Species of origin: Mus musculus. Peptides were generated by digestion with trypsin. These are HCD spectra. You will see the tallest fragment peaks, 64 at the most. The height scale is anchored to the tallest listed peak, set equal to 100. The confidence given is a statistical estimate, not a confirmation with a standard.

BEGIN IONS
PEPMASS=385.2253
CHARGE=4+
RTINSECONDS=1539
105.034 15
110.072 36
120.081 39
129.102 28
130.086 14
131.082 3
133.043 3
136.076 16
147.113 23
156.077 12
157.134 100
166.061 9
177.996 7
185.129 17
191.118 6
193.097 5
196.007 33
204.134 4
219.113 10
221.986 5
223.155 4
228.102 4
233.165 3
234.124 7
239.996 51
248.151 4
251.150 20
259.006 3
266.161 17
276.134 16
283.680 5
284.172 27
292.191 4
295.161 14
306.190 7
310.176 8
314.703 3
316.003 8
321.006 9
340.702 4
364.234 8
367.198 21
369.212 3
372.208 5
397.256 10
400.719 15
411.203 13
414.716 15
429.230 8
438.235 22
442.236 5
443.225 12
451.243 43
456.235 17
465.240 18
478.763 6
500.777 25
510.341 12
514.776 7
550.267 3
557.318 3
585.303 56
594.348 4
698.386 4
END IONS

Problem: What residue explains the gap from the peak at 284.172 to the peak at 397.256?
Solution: The match is leucine or isoleucine (L/I): gap 113.084, residue mass 113.084.

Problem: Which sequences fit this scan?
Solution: AGRRGLC[Carbamidomethyl]GTVLIHK
P(correct): 99%

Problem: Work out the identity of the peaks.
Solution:
147.113	y1
284.172	y2
397.256	y3
510.341	y4
306.190	b6²⁺
414.716	b8²⁺
465.240	b9²⁺
514.776	b10²⁺
129.102	y1-H2O
130.086	y1-NH3
266.161	y2-H2O
594.348	b6-NH3
456.235	b9-H2O²⁺
364.234	internal-LIH
110.072	Imm-H
133.043	Imm-C(cam)

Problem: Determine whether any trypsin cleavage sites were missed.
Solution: The peptide has 2, after R3 and R4.

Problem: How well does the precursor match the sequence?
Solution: We calculate m/z 385.2241, so the error is +3.2 ppm.